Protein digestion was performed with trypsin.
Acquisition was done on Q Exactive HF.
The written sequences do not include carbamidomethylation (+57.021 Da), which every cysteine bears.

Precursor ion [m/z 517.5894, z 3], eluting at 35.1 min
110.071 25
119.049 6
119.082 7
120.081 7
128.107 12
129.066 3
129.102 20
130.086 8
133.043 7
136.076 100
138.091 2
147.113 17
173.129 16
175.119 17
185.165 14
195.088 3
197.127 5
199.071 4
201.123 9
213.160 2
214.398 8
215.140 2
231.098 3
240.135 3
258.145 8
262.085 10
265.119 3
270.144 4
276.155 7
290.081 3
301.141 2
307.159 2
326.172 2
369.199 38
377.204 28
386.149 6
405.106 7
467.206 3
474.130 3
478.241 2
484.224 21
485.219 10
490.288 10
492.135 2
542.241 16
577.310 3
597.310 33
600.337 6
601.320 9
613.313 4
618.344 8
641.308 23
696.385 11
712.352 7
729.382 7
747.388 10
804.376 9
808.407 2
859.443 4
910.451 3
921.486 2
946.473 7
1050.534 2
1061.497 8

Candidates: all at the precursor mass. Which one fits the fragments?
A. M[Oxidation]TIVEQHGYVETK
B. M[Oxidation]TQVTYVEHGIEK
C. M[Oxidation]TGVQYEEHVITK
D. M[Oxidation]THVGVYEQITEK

Option D.

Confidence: almost certain, 99%
Assignments: {"Y immonium": 136.076, "y3": 377.204, "H immonium": 110.071, "b6": 641.308, "y1-H2O": 129.102, "y1": 147.113, "b5": 542.241, "y4": 490.288, "b4": 485.219, "y6": 747.388, "b7": 804.376, "y5-NH3": 601.320, "y5": 618.344, "y1-NH3": 130.086, "y2-H2O": 258.145, "y2": 276.155, "y6-H2O": 729.382, "b3": 386.149, "y5-H2O": 600.337, "int. IT-H2O": 197.127, "a6": 613.313, "y7": 910.451, "b6-CH4SO": 577.310, "int. TE": 231.098, "b8++": 467.206, "int. IT": 215.140, "b5-CH4SO": 478.241}